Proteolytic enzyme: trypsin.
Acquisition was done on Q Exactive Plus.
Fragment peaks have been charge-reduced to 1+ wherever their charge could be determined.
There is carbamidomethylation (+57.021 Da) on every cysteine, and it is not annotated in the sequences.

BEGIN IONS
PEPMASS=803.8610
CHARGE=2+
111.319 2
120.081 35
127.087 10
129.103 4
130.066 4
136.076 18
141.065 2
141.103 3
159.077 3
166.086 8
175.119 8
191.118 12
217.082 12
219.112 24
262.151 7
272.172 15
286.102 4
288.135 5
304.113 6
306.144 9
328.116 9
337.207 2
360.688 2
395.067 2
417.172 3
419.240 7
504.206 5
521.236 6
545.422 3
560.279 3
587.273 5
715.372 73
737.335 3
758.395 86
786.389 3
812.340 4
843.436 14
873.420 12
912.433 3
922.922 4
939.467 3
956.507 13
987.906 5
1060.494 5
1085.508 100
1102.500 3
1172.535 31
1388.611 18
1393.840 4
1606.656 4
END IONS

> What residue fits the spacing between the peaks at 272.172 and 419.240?
Observed difference: 147.068. Matching residue: phenylalanine (F). Residue mass: 147.068.

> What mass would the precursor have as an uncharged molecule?
First m/z − 1.00728, then × 2: 1605.707 Da.

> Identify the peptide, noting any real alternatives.
FASESPDDPQNFPR
Confidence: confident, 99%

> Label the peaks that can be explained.
immonium F (120.081), int. AS-H2O (141.065), int. AS (159.077), y1+ (175.119), a2+ (191.118), int. SE (217.082), b2+ (219.112), y2+ (272.172), int. SES-H2O (286.102), b3-H2O+ (288.135), int. SES (304.113), b3+ (306.144), int. PDD (328.116), y3+ (419.240), b5-H2O+ (504.206), y6+ (758.395), y7+ (873.420), y9+ (1085.508), y10+ (1172.535), y12+ (1388.611)

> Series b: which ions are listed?
b2 and b3.